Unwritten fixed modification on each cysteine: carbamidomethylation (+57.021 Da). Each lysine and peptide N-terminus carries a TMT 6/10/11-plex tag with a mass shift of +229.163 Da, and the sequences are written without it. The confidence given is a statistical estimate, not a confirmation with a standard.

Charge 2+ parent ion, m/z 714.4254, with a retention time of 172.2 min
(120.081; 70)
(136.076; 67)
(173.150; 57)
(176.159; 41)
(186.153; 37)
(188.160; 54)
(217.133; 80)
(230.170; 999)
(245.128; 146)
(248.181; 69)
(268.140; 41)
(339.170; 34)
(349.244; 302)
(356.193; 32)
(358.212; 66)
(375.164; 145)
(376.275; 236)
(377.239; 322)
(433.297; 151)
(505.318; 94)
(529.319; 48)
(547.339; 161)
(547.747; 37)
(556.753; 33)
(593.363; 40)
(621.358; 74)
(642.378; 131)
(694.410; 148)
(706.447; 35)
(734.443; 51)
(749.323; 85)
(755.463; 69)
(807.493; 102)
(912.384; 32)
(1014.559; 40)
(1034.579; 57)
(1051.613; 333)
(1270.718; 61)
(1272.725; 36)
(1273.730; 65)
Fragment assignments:
y1 376.275
y2 433.297
y3 547.339
y4 694.410
y5 807.493
y7 1051.613
b1 377.239
b3 621.358
b4 734.443
a1 349.244
a3 593.363
a4 706.447
internal PF-CO 217.133
internal PF 245.128
internal PFI 358.212
immonium F 120.081
cleaved tag 230.170
Call: FPFIFNGK (prob. 0.90) or FPFLFNGK (prob. 0.10)
Mods: only the fixed ones
Calculated mass: 1426.8379 Da
Mass error: -1.1 ppm
Intensity explained: 71%
Backbone bonds with an ion: 6 of 7
Observed mass: 1426.836 Da
Residues whose order the peaks leave open: P2-F3

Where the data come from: The origin of the sample is Homo sapiens. Recorded for this sample: material: lung tissue; clinical group: never-smoker lung adenocarcinoma without EGFR or ALK alteration; extract: tryptic peptides, high-pH reversed-phase fraction, global proteome; fraction: 15. Protein cleavage by trypsin. Spectra were acquired by HCD fragmentation; the instrument was Q Exactive.